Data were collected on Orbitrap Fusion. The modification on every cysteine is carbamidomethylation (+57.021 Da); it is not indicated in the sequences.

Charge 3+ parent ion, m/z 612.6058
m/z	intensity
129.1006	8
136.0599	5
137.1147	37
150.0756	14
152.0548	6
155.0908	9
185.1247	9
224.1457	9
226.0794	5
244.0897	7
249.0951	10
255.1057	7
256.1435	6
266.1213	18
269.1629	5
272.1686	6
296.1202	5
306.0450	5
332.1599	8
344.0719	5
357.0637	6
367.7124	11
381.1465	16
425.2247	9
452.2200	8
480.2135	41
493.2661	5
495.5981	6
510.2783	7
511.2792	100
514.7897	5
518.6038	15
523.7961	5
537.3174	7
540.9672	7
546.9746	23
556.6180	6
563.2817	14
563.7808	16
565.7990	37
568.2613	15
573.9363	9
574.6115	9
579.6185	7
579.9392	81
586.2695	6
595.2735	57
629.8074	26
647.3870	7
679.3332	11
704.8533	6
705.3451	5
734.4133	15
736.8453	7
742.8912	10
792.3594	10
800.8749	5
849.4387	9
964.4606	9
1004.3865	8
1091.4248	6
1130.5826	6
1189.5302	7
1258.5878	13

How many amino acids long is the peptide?
15 residues long.

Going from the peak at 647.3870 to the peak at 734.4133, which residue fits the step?
The two peaks differ by 87.0263; this matches serine (S), residue mass 87.0320.

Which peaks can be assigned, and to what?
y4 = 511.2792, prec-H3PO4^3 = 579.9392, b4 = 480.2135, y11-H3PO4^2 = 629.8074, b2 = 266.1213, b3 = 381.1465, y6 = 734.4133, y11-H3PO4 = 1258.5878, y6^2 = 367.7124, y12-H3PO4^2 = 679.3332, b2-NH3 = 249.0951, internal SK[Label:13C(6)15N(2)] = 224.1457, y7^2 = 425.2247, y1 = 185.1247, y7 = 849.4387, y8 = 964.4606, a4 = 452.2200, b9-H3PO4 = 1004.3865, y5 = 647.3870, y13-H3PO4^2 = 736.8453, internal QD = 244.0897, y4^2 = 256.1435, b10-H3PO4 = 1091.4248, y4-H2O = 493.2661, y14-H3PO4^2 = 800.8749

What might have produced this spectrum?
- HQDVPS[Phospho]QDDSK[Label:13C(6)15N(2)]PTQR[Label:13C(6)15N(4)] (very high, 99%)

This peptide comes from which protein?
L-aminoadipate-semialdehyde dehydrogenase-phosphopantetheinyl transferase (AASDHPPT, Q9NRN7), residues 253 to 267.

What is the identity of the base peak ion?
The annotation at m/z 511.2792 is y4, which stands for the last 4 residues (PTQR), charge 1+.